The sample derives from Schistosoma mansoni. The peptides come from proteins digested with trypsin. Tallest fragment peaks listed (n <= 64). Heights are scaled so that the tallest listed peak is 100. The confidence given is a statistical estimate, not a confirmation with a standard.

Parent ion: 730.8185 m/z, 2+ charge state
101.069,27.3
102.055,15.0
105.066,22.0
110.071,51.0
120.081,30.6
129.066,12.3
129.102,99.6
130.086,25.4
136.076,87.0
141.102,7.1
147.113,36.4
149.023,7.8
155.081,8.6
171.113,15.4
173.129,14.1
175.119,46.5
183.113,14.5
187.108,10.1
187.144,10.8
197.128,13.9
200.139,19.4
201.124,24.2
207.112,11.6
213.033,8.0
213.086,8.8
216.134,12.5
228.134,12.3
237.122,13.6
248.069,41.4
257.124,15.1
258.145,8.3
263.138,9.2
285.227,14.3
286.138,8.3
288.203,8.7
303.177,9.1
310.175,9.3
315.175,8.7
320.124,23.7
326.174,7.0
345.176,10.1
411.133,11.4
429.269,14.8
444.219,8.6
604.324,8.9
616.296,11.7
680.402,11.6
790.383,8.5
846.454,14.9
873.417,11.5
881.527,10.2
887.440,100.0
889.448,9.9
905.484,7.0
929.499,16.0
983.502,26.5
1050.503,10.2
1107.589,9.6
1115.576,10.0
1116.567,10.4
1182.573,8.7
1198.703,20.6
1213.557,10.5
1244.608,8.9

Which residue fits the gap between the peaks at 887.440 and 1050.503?
Gap 163.063: tyrosine (Y), residue mass 163.063.

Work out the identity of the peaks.
175.119: y1
604.324: y5
790.383: y7
887.440: y8
444.219: y8 2+
1050.503: y9
1213.557: y10
248.069: b2
411.133: b3
102.055: immonium E
136.076: immonium Y

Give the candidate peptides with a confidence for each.
SC(+57.02)YYPGEC(+57.02)VVAR [99%]

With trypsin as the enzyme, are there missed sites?
No site was missed.

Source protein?
glutamine--fructose-6-phosphate transaminase (isomerizing) (A0A3Q0KML9), residues 199 to 210.